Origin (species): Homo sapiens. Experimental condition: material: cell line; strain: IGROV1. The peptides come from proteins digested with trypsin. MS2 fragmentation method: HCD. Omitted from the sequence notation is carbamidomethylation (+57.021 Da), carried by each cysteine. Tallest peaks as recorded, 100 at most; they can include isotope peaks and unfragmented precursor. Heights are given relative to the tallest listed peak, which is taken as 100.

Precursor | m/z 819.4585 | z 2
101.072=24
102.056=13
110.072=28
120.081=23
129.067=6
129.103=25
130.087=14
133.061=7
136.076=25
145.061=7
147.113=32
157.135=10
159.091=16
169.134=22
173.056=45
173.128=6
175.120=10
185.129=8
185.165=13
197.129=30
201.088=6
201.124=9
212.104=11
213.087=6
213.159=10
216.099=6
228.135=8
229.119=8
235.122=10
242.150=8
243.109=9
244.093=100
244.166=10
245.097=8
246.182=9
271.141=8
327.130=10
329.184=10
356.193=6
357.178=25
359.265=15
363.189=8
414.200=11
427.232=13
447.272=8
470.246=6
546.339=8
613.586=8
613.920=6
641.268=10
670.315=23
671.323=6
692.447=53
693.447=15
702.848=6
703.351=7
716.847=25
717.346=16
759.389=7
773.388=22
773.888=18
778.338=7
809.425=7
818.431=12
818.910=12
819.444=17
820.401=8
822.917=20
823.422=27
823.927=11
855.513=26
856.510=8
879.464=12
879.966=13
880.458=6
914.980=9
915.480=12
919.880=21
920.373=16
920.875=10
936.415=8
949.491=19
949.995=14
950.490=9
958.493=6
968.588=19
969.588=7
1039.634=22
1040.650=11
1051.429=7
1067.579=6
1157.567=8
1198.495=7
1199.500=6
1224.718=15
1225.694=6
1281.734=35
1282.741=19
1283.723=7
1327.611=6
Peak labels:
y1 147.113
y2 246.182
y3 359.265
y6 692.447
y7 855.513
y8 968.588
y9 1039.634
y11 1224.718
y12 1281.734
b1 173.056
b2 244.093
b3 357.178
b4 414.200
b7 670.315
y1-H2O 129.103
y1-NH3 130.087
a1 145.061
a2 216.099
a3 329.184
internal AL-CO 157.135
internal AL 185.129
internal VL-CO 185.165
internal VL 213.159
internal LGG 228.135
internal PH 235.122
internal ALG 242.150
internal GGQ 243.109
internal LGGQ 356.193
internal PHVL 447.272
internal PHVLV 546.339
immonium Q 101.072
immonium E 102.056
immonium H 110.072
immonium Y 136.076
b2+i 245.097
b7+i 671.323
y6+i 693.447
y7+i 856.510
y8+i 969.588
y12+i 1282.741
Assignment: [+43.0058]-EALGGQALYPHVLVK (99%)
Modifications: carbamylation on the N-terminus; Molecular formula: C75H120N20O21; Calculated monoisotopic mass: 1636.8937 Da; Backbone bonds with an ion: 11 of 14; Protein match: Heterogeneous nuclear ribonucleoprotein U-like protein 1 (HNRNPUL1, Q9BUJ2); Taxon: Homo sapiens; Neutral mass: 1636.902 Da; Order taken from the database: G5-Q6, P10-V12